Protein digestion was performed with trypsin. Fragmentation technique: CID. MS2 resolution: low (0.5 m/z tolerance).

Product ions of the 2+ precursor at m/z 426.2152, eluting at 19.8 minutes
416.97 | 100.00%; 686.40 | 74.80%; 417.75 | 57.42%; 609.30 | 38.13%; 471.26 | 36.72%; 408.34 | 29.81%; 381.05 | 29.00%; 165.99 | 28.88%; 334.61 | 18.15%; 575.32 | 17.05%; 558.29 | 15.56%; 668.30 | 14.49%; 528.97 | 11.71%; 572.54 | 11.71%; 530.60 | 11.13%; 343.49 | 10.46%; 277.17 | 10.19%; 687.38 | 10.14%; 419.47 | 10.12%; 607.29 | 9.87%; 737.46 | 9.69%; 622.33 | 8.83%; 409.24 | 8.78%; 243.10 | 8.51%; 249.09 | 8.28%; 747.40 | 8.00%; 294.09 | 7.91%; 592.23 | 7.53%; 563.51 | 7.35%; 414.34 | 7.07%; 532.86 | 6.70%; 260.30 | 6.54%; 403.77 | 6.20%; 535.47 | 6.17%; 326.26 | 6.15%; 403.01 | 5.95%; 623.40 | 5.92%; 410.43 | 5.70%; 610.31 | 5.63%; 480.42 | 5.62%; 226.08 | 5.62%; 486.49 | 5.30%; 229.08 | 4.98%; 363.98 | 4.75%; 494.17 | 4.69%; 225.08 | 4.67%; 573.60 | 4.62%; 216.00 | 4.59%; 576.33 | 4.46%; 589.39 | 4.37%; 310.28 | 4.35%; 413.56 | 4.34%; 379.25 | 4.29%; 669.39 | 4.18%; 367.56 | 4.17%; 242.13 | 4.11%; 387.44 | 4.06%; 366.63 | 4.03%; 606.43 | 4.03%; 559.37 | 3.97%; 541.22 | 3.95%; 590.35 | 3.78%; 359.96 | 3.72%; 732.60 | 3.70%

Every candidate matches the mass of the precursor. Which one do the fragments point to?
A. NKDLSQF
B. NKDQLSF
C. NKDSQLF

Answer: A (NKDLSQF). Series b and y, matched ions: 11 for A, 9 for B and 8 for C.

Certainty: confident, 99%
Identified fragments:
prec-H2O^2+: 416.97
b6: 686.40
y5: 609.30
b4: 471.26
y3: 381.05
y1: 165.99
b5: 558.29
b6-H2O: 668.30
y2-NH3: 277.17
b6 13C: 687.38
y6: 737.46
b2: 243.10
y2: 294.09
y5-NH3: 592.23
y5 13C: 610.31
b2-NH3: 226.08
y4: 494.17
b2-H2O: 225.08
b5 13C: 559.37
b5-NH3: 541.22